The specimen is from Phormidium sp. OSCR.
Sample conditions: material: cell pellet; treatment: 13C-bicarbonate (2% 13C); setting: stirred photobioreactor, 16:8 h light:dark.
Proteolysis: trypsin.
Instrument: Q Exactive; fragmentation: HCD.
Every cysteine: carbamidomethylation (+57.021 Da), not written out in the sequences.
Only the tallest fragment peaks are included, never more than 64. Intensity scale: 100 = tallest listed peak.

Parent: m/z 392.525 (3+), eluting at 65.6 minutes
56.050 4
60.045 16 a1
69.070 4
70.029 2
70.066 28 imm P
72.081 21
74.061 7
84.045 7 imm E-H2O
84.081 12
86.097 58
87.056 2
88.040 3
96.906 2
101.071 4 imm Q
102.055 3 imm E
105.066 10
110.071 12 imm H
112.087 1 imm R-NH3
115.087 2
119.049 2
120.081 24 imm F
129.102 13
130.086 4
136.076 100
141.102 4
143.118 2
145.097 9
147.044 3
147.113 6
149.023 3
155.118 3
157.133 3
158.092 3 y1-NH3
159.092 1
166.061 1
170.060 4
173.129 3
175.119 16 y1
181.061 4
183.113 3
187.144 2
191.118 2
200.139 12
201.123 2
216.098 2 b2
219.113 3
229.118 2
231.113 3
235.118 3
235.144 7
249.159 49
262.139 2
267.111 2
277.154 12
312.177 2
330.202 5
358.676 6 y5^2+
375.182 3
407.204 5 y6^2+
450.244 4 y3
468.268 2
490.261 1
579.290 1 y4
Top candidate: SQFPHEFQR (prob. 99%)
Mods: none
Share of listed intensity explained: 24%
Bonds covered: 6 of 8
Stretches of unproven order: S1-Q2, F7-Q8